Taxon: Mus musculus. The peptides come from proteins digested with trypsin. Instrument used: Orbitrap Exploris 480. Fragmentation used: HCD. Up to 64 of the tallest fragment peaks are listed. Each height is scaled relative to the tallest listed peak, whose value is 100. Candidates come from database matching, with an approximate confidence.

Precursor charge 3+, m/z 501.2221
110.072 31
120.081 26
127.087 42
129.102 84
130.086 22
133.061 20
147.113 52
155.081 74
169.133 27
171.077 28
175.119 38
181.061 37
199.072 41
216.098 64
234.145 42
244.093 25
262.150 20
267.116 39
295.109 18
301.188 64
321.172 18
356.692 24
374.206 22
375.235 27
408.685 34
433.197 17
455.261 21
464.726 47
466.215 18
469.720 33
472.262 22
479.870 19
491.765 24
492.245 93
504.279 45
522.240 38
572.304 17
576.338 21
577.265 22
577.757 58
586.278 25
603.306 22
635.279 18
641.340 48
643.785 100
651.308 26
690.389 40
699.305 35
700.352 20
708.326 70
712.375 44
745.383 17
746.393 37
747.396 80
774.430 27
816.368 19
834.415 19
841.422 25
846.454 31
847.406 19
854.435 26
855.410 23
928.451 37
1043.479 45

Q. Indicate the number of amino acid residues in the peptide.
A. 13 residues in total.

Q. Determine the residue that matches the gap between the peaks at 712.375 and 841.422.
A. Subtraction gives 129.047, which matches the residue mass of glutamate (E) (129.043).

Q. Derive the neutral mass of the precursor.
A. Evaluating 3 × (m/z − 1.00728) gives 1500.644 Da.

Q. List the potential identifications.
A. SQDQDSEAHELSR - 99%

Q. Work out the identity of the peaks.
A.
imm H	110.072
y1	175.119
b2-NH3	199.072
b2	216.098
y2	262.150
y5^2+	321.172
y6^2+	356.692
y3	375.235
y8^2+	464.726
y4	504.279
y9^2+	522.240
y10-H2O^2+	577.265
y10-NH3^2+	577.757
y10^2+	586.278
y11-NH3^2+	635.279
y5	641.340
y11^2+	643.785
y12-NH3^2+	699.305
y6	712.375
y7	841.422
y8	928.451
y9	1043.479

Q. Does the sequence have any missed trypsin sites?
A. No missed cleavages.

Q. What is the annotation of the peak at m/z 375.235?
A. For m/z 375.235, the assignment is y3: the last 3 residues (LSR), charge 1+.